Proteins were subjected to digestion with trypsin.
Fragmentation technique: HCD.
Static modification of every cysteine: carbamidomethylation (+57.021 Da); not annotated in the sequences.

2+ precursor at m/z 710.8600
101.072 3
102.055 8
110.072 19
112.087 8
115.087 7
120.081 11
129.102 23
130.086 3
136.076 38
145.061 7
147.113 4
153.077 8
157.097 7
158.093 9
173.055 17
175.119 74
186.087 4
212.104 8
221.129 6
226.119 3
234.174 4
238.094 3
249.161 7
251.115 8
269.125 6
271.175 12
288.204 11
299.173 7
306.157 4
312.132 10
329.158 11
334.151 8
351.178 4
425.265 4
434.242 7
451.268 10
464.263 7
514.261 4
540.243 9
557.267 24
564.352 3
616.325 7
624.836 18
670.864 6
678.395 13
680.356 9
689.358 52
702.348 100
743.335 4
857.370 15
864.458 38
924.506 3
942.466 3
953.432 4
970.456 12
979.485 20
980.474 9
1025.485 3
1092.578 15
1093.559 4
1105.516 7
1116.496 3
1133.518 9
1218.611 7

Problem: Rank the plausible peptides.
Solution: [+43.0058]-ERLDGENIYIR, 0.99

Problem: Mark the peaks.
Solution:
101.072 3 ?
102.055 8 immonium E
110.072 19 ?
112.087 8 immonium R-NH3
115.087 7 ?
120.081 11 ?
129.102 23 ?
130.086 3 ?
136.076 38 immonium Y
145.061 7 a1
147.113 4 ?
153.077 8 ?
157.097 7 ?
158.093 9 y1-NH3
173.055 17 b1
175.119 74 y1
186.087 4 ?
212.104 8 ?
221.129 6 ?
226.119 3 ?
234.174 4 ?
238.094 3 ?
249.161 7 ?
251.115 8 ?
269.125 6 ?
271.175 12 y2-NH3
288.204 11 y2
299.173 7 ?
306.157 4 ?
312.132 10 b2-NH3
329.158 11 b2
334.151 8 ?
351.178 4 ?
425.265 4 ?
434.242 7 y3-NH3
451.268 10 y3
464.263 7 ?
514.261 4 ?
540.243 9 b4-NH3
557.267 24 b4
564.352 3 y4
616.325 7 y10-NH3++
624.836 18 y10++
670.864 6 ?
678.395 13 y5
680.356 9 ?
689.358 52 ?
702.348 100 prec-NH3++
743.335 4 b6
857.370 15 b7
864.458 38 y7
924.506 3 ?
942.466 3 a8
953.432 4 b8-NH3
970.456 12 b8
979.485 20 y8
980.474 9 ?
1025.485 3 ?
1092.578 15 y9
1093.559 4 ?
1105.516 7 ?
1116.496 3 b9-NH3
1133.518 9 b9
1218.611 7 ?